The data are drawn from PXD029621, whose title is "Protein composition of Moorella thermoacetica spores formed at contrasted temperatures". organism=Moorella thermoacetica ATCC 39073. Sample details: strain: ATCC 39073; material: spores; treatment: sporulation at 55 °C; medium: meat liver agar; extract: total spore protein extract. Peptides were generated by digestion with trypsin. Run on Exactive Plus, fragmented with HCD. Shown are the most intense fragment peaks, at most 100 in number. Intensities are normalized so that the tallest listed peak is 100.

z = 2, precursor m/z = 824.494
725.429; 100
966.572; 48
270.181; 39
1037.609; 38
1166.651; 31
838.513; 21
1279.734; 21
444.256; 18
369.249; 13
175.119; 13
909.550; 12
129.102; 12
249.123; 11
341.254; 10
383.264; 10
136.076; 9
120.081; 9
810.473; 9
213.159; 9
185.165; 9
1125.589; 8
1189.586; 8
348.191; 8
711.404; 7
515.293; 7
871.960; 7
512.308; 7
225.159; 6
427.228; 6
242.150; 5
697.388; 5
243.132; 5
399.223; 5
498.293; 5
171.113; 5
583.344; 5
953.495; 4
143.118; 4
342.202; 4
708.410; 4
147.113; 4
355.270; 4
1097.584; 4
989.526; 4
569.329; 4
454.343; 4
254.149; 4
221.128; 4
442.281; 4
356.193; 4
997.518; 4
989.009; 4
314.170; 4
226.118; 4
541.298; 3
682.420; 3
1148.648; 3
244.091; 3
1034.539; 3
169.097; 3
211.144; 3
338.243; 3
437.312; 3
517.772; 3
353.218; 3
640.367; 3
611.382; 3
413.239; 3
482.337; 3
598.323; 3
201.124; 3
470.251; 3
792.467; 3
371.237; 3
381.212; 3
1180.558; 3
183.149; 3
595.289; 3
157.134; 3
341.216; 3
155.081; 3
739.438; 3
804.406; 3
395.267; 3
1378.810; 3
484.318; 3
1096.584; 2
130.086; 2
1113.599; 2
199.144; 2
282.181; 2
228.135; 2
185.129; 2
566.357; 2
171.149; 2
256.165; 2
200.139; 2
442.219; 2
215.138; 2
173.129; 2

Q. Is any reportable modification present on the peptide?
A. No reportable modification.

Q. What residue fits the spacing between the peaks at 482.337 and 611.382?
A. gap=129.045; residue=glutamate (E); residue mass=129.043

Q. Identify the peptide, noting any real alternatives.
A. VGIVLEAGAIPIAPATR
Probability correct: 0.99

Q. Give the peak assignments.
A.
129.102 → a2
143.118 → internal GI-CO
157.134 → internal AI-CO
169.097 → internal AP
171.113 → internal GI
175.119 → y1
183.149 → internal IP-CO
185.129 → internal AI
185.165 → internal IV-CO
211.144 → internal IP
213.159 → internal IV
215.138 → internal LE-CO
242.150 → internal GAI
243.132 → internal LE
270.181 → b3
282.181 → internal AIP
314.170 → internal LEA
341.254 → a4
342.202 → internal VLE
353.218 → internal IAPA
369.249 → b4
383.264 → internal GIVL
395.267 → internal AIPI
413.239 → internal VLEA
427.228 → y4-NH3
444.256 → y4
482.337 → b5
515.293 → y5
611.382 → b6
640.367 → y13^2
708.410 → y7-NH3
725.429 → y7
739.438 → b8
792.467 → b9-H2O
810.473 → b9
838.513 → y8
909.550 → y9
966.572 → y10
1037.609 → y11
1148.648 → y12-H2O
1166.651 → y12
1279.734 → y13
1378.810 → y14

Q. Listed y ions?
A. y1, y4, y5, y7, y8, y9, y10, y11, y12, y13 and y14.

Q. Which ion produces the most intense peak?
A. m/z 725.429 is y7: the last 7 residues (PIAPATR), charge 1+.